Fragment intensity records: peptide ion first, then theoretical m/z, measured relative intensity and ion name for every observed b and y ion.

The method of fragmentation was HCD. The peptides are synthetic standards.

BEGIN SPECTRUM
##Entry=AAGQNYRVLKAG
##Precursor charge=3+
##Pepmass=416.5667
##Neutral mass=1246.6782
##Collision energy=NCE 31
mz:143.0815 intensity:52 assignment:b2
mz:147.0764 intensity:21 assignment:y2
mz:200.1030 intensity:3 assignment:b3
mz:275.1714 intensity:34 assignment:y3
mz:322.2161 intensity:2 assignment:y6(2+)
mz:388.2554 intensity:5 assignment:y4
mz:403.7478 intensity:4 assignment:y7(2+)
mz:460.7693 intensity:16 assignment:y8(2+)
mz:487.3239 intensity:1 assignment:y5
mz:524.7985 intensity:13 assignment:y9(2+)
mz:551.3118 intensity:23 assignment:b10(2+)
mz:553.3093 intensity:100 assignment:y10(2+)
mz:588.8278 intensity:41 assignment:y11(2+)
mz:643.4250 intensity:6 assignment:y6
mz:806.4883 intensity:7 assignment:y7
mz:920.5312 intensity:21 assignment:y8
END SPECTRUM

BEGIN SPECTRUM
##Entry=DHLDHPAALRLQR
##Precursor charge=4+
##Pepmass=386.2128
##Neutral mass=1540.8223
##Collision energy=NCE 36
mz:175.1190 intensity:25 assignment:y1
mz:253.0931 intensity:72 assignment:b2
mz:286.6850 intensity:1 assignment:y4(2+)
mz:303.1775 intensity:5 assignment:y2
mz:308.8628 intensity:8 assignment:y8(3+)
mz:309.6352 intensity:2 assignment:b5(2+)
mz:343.2270 intensity:5 assignment:y5(2+)
mz:366.1772 intensity:27 assignment:b3
mz:378.7456 intensity:29 assignment:y6(2+)
mz:414.2641 intensity:100 assignment:y7(2+)
mz:416.2616 intensity:16 assignment:y3
mz:462.7905 intensity:79 assignment:y8(2+)
mz:481.2041 intensity:25 assignment:b4
mz:531.3199 intensity:6 assignment:y9(2+)
mz:618.2631 intensity:3 assignment:b5
mz:756.4839 intensity:2 assignment:y6
END SPECTRUM

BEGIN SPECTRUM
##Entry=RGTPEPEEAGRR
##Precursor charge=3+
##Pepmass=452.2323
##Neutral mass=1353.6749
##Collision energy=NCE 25
mz:175.1190 intensity:8 assignment:y1
mz:206.6188 intensity:3 assignment:b4(2+)
mz:230.1430 intensity:17 assignment:y4(2+)
mz:294.6642 intensity:29 assignment:y5(2+)
mz:315.1775 intensity:4 assignment:b3
mz:319.6665 intensity:2 assignment:b6(2+)
mz:384.1878 intensity:1 assignment:b7(2+)
mz:388.2415 intensity:4 assignment:y3
mz:407.7119 intensity:100 assignment:y7(2+)
mz:448.7090 intensity:2 assignment:b8(2+)
mz:459.2786 intensity:5 assignment:y4
mz:484.2276 intensity:1 assignment:b9(2+)
mz:520.7596 intensity:7 assignment:y9(2+)
mz:541.2729 intensity:67 assignment:b5
mz:571.2834 intensity:5 assignment:y10(2+)
mz:588.3212 intensity:5 assignment:y5
mz:590.7889 intensity:13 assignment:b11(2+)
mz:599.7942 intensity:19 assignment:y11(2+)
mz:717.3638 intensity:2 assignment:y6
mz:767.3682 intensity:15 assignment:b7
mz:814.4166 intensity:3 assignment:y7
mz:896.4108 intensity:7 assignment:b8
END SPECTRUM

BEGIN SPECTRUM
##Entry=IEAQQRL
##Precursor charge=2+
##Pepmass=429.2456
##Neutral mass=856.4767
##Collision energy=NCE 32
mz:132.1019 intensity:2 assignment:y1
mz:243.1339 intensity:21 assignment:b2
mz:288.2030 intensity:4 assignment:y2
mz:314.1711 intensity:1 assignment:b3
mz:416.2616 intensity:11 assignment:y3
mz:544.3202 intensity:15 assignment:y4
mz:615.3573 intensity:100 assignment:y5
mz:726.3893 intensity:9 assignment:b6
mz:744.3999 intensity:66 assignment:y6
END SPECTRUM

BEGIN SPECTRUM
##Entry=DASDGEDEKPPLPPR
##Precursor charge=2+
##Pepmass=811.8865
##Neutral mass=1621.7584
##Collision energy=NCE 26
mz:175.1190 intensity:3 assignment:y1
mz:187.0713 intensity:3 assignment:b2
mz:272.1717 intensity:2 assignment:y2
mz:274.1034 intensity:2 assignment:b3
mz:369.2245 intensity:58 assignment:y3
mz:389.1303 intensity:4 assignment:b4
mz:446.1518 intensity:1 assignment:b5
mz:575.1943 intensity:6 assignment:b6
mz:579.3613 intensity:7 assignment:y5
mz:617.8250 intensity:34 assignment:y11(2+)
mz:675.3384 intensity:10 assignment:y12(2+)
mz:676.4141 intensity:100 assignment:y6
mz:690.2213 intensity:13 assignment:b7
mz:718.8544 intensity:21 assignment:y13(2+)
mz:754.3730 intensity:22 assignment:y14(2+)
mz:804.5090 intensity:12 assignment:y7
mz:819.2639 intensity:18 assignment:b8
mz:933.5516 intensity:17 assignment:y8
mz:947.3589 intensity:15 assignment:b9
mz:1044.4116 intensity:2 assignment:b10
mz:1048.5786 intensity:10 assignment:y9
mz:1177.6212 intensity:1 assignment:y10
mz:1234.6426 intensity:4 assignment:y11
mz:1254.5485 intensity:24 assignment:b12
mz:1349.6696 intensity:1 assignment:y12
END SPECTRUM